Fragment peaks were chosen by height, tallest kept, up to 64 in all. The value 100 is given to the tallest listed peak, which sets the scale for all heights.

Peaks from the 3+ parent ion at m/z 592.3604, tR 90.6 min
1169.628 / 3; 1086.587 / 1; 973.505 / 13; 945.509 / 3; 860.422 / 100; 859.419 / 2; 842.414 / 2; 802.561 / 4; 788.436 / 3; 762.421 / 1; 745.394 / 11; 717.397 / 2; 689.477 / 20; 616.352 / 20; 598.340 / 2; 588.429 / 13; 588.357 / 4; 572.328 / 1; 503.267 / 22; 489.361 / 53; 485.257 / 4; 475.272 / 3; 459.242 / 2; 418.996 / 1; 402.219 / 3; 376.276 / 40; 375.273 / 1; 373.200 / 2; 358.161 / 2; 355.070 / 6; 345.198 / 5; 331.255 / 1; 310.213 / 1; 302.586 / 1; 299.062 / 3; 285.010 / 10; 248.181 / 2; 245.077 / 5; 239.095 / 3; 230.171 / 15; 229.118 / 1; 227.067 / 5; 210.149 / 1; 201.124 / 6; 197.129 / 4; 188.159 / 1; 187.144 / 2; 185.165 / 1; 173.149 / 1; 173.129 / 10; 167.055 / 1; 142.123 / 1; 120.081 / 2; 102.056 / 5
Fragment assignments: y1 +K(+229.16) = 376.276, y2 +L = 489.361, y3 +V = 588.429, y4 +T = 689.477, y5 +I = 802.561, b1 +(+229.16)-D = 345.198, b2 +G = 402.219, b3 +T = 503.267, b4 +I = 616.352, b5 +E = 745.394, b6 +D = 860.422, b7 +I = 973.505, b8 +I = 1086.587, b3-18 = 485.257, b4-18 = 598.340, b6-18 = 842.414, b9-18 = 1169.628, a3 = 475.272, a4 = 588.357, a5 = 717.397, a7 = 945.509, int. TV-28 = 173.129, int. TV = 201.124, int. ED-18 = 227.067, int. DI = 229.118, int. ED = 245.077, int. IED = 358.161, imm(E) = 102.056, whole tag = 230.171
What it could be:
#1 (+229.16)-DGTIEDIITVLK(+229.16) | 99%
Modifications: a TMT 6/10/11-plex tag on the N-terminus and a TMT 6/10/11-plex tag on K12
Precursor error: +5.6 ppm
Explained intensity: 87%
Bonds covered: 11 of 11
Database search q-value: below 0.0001
Protein match: Formin-like protein 3 (Fmnl3, Q6ZPF4)
Location: 990-1001
Protein's organism: Mus musculus
Precursor neutral mass: 1774.059 Da

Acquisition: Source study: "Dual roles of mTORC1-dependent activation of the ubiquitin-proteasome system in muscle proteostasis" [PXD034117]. The sample under study is from Mus musculus. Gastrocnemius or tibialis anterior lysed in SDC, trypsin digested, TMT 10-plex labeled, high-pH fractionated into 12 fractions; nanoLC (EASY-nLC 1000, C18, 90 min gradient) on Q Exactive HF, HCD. Sample details: material: skeletal muscle. Protein cleavage by trypsin. The instrument in this experiment was Q Exactive HF.